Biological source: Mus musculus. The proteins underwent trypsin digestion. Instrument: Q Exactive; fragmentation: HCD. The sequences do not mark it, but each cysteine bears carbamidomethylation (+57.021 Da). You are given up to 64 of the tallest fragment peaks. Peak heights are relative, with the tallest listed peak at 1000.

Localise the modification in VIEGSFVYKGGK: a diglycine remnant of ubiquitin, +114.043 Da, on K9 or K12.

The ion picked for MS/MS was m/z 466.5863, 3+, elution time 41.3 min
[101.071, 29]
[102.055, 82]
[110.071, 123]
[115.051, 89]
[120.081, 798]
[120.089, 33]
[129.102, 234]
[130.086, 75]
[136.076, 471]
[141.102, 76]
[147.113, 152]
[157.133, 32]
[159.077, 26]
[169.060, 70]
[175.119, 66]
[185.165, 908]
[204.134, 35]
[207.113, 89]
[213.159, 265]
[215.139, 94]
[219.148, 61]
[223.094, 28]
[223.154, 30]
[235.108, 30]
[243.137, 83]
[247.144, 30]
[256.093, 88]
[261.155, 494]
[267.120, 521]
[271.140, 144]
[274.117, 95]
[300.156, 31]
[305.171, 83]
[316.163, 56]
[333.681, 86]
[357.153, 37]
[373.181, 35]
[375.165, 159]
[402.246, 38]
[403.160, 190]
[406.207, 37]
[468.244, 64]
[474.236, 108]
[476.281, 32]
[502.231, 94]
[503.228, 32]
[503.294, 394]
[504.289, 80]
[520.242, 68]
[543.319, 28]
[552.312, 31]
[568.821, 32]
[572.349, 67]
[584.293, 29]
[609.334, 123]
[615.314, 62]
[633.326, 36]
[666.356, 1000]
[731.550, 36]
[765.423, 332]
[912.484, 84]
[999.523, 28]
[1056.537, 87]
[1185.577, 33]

The peptide is VIEGSFVYK[GG]GGK, with the modification on K9. Ion evidence (y1 at 147.113 and y2 at 204.134) fits K9, not K12.

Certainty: firm
Marked peaks: imm E = 102.055, internal GG = 115.051, imm F = 120.081, y1-H2O = 129.102, y1-NH3 = 130.086, imm Y = 136.076, y1 = 147.113, a2 = 185.165, y2 = 204.134, internal SF-CO = 207.113, b2 = 213.159, internal FV-CO = 219.148, internal SF = 235.108, internal FV = 247.144, y3 = 261.155, internal IEG = 300.156, y5^2 = 333.681, internal YK[GG] = 406.207, b5-H2O = 468.244, y4 = 503.294, y10-H2O^2 = 584.293, b6-H2O = 615.314, b6 = 633.326, y5 = 666.356, y6 = 765.423, y7 = 912.484, y8 = 999.523, y9 = 1056.537, y10 = 1185.577